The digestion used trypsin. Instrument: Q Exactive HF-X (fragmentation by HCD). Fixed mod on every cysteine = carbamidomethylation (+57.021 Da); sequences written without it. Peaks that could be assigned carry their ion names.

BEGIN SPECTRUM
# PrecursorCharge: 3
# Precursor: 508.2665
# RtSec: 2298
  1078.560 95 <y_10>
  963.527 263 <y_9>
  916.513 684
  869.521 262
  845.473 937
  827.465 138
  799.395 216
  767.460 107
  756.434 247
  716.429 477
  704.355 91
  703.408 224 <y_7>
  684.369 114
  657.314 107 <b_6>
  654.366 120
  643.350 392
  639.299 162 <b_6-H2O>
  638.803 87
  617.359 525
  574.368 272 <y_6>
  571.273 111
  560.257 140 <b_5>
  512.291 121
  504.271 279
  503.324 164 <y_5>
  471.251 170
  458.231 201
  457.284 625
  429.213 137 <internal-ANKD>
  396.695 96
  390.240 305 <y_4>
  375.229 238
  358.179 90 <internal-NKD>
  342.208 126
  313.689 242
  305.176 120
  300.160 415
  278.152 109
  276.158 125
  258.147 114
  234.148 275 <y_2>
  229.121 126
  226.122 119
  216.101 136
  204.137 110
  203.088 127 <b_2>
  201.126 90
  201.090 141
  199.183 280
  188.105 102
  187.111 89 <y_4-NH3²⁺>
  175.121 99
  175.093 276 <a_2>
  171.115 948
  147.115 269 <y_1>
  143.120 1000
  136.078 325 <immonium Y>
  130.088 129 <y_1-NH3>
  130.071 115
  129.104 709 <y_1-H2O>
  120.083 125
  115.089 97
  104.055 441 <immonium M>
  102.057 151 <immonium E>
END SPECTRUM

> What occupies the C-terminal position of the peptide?
Lysine, i.e. K.

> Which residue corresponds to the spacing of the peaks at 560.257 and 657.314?
With a residue mass of 97.053, proline (P) matches the gap of 97.057.

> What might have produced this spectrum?
MANKDPYEALGVSK
Chance of being right: 0.99
Likely also present: VAEVIEVEK, charge 2, m/z 508.29; its peaks: 171.115: b_2, 276.158: y_2, 300.160: b_3, 375.229: y_3, 504.271: y_4, 617.359: y_5, 716.429: y_6, 845.473: y_7, 916.513: y_8